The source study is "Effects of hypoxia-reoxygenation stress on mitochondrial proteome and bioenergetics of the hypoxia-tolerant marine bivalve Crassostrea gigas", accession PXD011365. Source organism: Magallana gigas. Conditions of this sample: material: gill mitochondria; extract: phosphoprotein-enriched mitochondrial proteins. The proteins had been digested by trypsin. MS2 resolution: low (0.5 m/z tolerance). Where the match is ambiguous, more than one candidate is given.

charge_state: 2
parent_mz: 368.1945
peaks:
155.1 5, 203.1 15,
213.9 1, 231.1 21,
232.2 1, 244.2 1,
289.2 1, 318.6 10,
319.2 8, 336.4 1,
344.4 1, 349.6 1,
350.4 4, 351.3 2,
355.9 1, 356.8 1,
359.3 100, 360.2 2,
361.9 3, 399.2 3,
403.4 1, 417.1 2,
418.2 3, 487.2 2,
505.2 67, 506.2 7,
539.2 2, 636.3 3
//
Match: VMSVGSR (confident)
Cleavages seen: 4 of 6; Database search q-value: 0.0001; Measured neutral mass: 734.374 Da
Peak labels: 203.1 -> a2, 231.1 -> b2, 318.6 -> y6++, 319.2 -> y3, 359.3 -> prec-H2O++, 399.2 -> b4-H2O, 418.2 -> y4, 505.2 -> y5, 506.2 -> y5 iso1, 636.3 -> y6